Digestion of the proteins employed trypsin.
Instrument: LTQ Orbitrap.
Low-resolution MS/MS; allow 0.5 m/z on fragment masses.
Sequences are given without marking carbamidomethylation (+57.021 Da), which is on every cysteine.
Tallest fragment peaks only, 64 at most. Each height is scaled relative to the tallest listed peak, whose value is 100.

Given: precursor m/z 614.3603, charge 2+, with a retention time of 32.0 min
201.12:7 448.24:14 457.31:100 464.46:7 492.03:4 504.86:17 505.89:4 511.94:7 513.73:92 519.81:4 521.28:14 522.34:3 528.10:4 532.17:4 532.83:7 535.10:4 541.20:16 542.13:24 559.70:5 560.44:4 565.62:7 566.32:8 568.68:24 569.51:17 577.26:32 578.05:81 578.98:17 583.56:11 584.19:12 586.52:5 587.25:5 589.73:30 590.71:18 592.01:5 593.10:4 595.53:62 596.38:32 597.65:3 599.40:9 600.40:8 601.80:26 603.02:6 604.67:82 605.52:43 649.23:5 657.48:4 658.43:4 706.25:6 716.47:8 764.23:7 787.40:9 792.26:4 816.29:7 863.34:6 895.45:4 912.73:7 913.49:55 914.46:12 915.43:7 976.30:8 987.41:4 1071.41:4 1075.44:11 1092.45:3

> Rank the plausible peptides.
ALQQAHDVLVK[Label:13C(6)]
Conf.: 99%
Could also be: none in contention

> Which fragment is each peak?
464.46 = y4, 649.23 = b6, 716.47 = y6, 764.23 = b7, 787.40 = y7, 863.34 = b8, 1075.44 = b10

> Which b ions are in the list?
b6, b7, b8 and b10.

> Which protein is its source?
DENN domain-containing protein 4C (Dennd4c, A6H8H2), residues 798 to 808.